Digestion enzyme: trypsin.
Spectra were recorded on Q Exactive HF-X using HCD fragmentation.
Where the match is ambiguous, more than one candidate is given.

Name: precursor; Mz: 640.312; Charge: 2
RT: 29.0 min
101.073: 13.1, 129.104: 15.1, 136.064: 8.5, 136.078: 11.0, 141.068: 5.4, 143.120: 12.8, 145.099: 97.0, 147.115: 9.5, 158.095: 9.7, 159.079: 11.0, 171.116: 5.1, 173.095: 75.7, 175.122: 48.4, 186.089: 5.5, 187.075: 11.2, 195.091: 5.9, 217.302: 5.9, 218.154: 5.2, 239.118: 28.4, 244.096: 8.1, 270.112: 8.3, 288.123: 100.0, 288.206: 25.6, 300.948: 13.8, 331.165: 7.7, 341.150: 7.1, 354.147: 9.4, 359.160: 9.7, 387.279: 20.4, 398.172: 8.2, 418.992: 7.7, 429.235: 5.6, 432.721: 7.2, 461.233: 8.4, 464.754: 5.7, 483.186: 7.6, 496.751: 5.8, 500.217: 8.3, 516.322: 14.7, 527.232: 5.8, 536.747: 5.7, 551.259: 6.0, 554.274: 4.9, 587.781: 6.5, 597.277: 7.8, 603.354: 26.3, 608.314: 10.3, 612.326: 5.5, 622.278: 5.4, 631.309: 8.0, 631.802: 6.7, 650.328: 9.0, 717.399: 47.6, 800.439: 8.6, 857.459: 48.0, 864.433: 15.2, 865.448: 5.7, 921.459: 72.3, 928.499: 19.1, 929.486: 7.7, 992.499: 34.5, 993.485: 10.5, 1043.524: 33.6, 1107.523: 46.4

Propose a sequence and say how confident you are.
TADAGM[Oxidation]NSEVIR
Reliability: 99%
Other contenders: none close

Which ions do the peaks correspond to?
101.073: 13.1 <none>, 129.104: 15.1 <none>, 136.064: 8.5 <none>, 136.078: 11.0 <none>, 141.068: 5.4 <none>, 143.120: 12.8 <none>, 145.099: 97.0 <a2>, 147.115: 9.5 <none>, 158.095: 9.7 <y1-NH3>, 159.079: 11.0 <int. AD-CO>, 171.116: 5.1 <none>, 173.095: 75.7 <b2>, 175.122: 48.4 <y1>, 186.089: 5.5 <none>, 187.075: 11.2 <int. AD>, 195.091: 5.9 <none>, 217.302: 5.9 <none>, 218.154: 5.2 <none>, 239.118: 28.4 <none>, 244.096: 8.1 <int. DAG>, 270.112: 8.3 <b3-H2O>, 288.123: 100.0 <b3>, 288.206: 25.6 <y2>, 300.948: 13.8 <none>, 331.165: 7.7 <a4>, 341.150: 7.1 <b4-H2O>, 354.147: 9.4 <none>, 359.160: 9.7 <b4>, 387.279: 20.4 <y3>, 398.172: 8.2 <b5-H2O>, 418.992: 7.7 <none>, 429.235: 5.6 <y8-CH4SO++>, 432.721: 7.2 <y7++>, 461.233: 8.4 <y8++>, 464.754: 5.7 <y9-CH4SO++>, 483.186: 7.6 <none>, 496.751: 5.8 <y9++>, 500.217: 8.3 <none>, 516.322: 14.7 <y4>, 527.232: 5.8 <none>, 536.747: 5.7 <none>, 551.259: 6.0 <none>, 554.274: 4.9 <none>, 587.781: 6.5 <none>, 597.277: 7.8 <none>, 603.354: 26.3 <y5>, 608.314: 10.3 <parent-CH4SO++>, 612.326: 5.5 <none>, 622.278: 5.4 <none>, 631.309: 8.0 <parent-H2O++>, 631.802: 6.7 <parent-NH3++>, 650.328: 9.0 <none>, 717.399: 47.6 <y6>, 800.439: 8.6 <y7-CH4SO>, 857.459: 48.0 <y8-CH4SO>, 864.433: 15.2 <y7>, 865.448: 5.7 <none>, 921.459: 72.3 <y8>, 928.499: 19.1 <y9-CH4SO>, 929.486: 7.7 <none>, 992.499: 34.5 <y9>, 993.485: 10.5 <none>, 1043.524: 33.6 <y10-CH4SO>, 1107.523: 46.4 <y10>